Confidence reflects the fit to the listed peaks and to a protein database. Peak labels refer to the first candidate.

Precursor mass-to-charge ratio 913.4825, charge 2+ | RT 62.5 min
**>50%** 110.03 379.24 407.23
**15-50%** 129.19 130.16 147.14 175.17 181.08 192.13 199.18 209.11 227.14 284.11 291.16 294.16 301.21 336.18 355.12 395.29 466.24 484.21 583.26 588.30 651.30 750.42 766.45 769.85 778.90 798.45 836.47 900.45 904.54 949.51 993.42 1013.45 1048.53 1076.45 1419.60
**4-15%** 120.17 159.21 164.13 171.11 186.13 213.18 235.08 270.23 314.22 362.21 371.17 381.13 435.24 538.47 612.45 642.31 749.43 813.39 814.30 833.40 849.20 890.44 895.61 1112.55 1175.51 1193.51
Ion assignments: 147.14: y1+ +K, 294.16: y2+ +F, 395.29: y3+ +T, 466.24: y4+ +A, 651.30: y6+ +GQ, 750.42: y7+ +V, 993.42: y9+ +GW, 1193.51: y11+ +SI, 1419.60: y13+ +PE, 778.90: y14++ +H, 199.18: b2+ +VV, 270.23: b3+ +A, 407.23: b4+ +H, 833.40: b8+, 890.44: b9+ +G, 1076.45: b10+ +W, 1175.51: b11+ +V, 129.19: y1-H2O+, 181.08: b2-H2O+, 171.11: a2+, 379.24: a4+, 1048.53: a10+, 588.30: b11++ or y11-H2O++, 904.54: p-H2O++, 110.03: H immonium, 120.17: F immonium, 159.21: W immonium
Best candidate: VVAHPESIGWVGQATFK
How sure: 99%
PTMs: none
Precursor mass error: -1.0 ppm
Bonds covered: 12 of 16
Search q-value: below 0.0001
Species: Salmonella phage
Observed mass: 1824.950 Da
Order not shown by the fragments: P5-E6, S7-I8, G12-Q13

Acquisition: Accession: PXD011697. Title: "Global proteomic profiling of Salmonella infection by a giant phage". The sample was sourced from Salmonella phage SPN3US. Cleaved with trypsin. Spectra were acquired on Orbitrap Fusion Lumos. Fragment m/z values are accurate only to about 0.5.